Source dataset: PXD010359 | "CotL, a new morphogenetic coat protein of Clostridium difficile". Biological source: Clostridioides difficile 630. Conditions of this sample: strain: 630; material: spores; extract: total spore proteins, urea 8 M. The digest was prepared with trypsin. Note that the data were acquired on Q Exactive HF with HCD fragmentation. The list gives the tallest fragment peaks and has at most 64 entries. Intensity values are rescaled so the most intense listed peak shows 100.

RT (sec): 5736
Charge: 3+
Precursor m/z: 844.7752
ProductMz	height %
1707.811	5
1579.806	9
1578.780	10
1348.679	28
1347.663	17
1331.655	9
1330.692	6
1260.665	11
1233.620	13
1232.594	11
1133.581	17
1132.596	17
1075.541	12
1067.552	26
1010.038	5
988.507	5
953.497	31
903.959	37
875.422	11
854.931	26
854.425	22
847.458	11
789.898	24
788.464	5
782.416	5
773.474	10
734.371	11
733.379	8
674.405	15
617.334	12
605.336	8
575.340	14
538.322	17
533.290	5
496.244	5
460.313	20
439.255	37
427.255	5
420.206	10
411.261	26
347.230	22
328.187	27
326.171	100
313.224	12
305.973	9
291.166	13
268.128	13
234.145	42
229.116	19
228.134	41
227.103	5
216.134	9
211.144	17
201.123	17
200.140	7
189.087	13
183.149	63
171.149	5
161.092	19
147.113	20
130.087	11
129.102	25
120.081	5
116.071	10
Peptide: TSPIDIVVEGNFDEDKVVDIISK
Confidence: 0.99
Also possible: n/a
Mods: none | Formula: C112H182N26O40 | Calculated mass: 2531.3007 Da | Precursor mass error: +1.2 ppm | Share of listed intensity explained: 57% | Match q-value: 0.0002 | Protein match: Peptidase, M16 family (CD630_26610, Q182Z5) | Protein positions: 198-220 | Taxon: Clostridioides difficile | Neutral mass: 2531.304 Da | Order taken from the database: T1-S2, P3-I4, G10-F12, D13-K16
Annotated peaks: 120.081 [Imm-F], 129.102 [y1-H2O], 130.087 [y1-NH3], 147.113 [y1], 161.092 [a2], 189.087 [b2], 216.134 [y2-H2O], 234.145 [y2], 268.128 [b3-H2O], 326.171 [internal PID], 328.187 [internal DIV], 347.230 [y3], 427.255 [internal DIVV], 439.255 [internal PIDI], 460.313 [y4], 496.244 [b5-H2O], 538.322 [internal PIDIV], 575.340 [y5], 674.405 [y6], 773.474 [y7], 789.898 [y14++], 854.425 [y15++], 854.931 [y15++ isotope], 903.959 [y16++], 953.497 [y17++], 1010.038 [y18++], 1067.552 [y19++], 1260.665 [y11], 1578.780 [y14]
Another precursor seems to contribute: GGLINTGDLIEALESGK (2+), giving 228.134 [b3], 291.166 [y3], 420.206 [y4], 533.290 [y5]